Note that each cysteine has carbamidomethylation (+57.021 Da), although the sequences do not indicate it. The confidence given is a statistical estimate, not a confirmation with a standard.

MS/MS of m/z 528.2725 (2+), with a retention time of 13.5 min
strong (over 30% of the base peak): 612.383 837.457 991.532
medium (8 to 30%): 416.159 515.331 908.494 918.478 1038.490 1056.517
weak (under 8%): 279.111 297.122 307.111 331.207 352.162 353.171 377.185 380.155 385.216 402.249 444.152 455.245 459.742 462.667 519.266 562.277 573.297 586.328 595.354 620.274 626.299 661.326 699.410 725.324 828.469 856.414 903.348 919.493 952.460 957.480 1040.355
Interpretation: M(ox)AD(-h2o)GAPLAGVR
Confidence: fairly high, 85%
Modified residues: oxidation on M1 and dehydration on D3 | Chemical formula: C44H74N14O14S | Monoisotopic mass: 1054.5230 Da | Mass error: +7.1 ppm | Cleavages seen: 6 of 10 | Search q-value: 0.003 | Protein match: Synaptic vesicle glycoprotein 2A (Sv2a, Q9JIS5) | Position in protein: 113-123 | Species: Mus musculus | Order taken from the database: D3-A5, G9-R11
Fragment assignments: 331.207 = y3, 380.155 = b5-CH4SO, 385.216 = y4-NH3, 402.249 = y4, 416.159 = a5, 444.152 = b5, 515.331 = y5, 519.266 = p-H2O(2+), 595.354 = y6-NH3, 612.383 = y6, 661.326 = b8-CH4SO, 725.324 = b8, 837.457 = y9, 908.494 = y10

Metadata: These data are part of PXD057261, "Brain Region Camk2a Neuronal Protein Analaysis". Biological source: Mus musculus. Sample details: extract: BONCAT-labelled protein enrichment (DBCO beads). Protease used: trypsin. Data acquired on timsTOF Pro.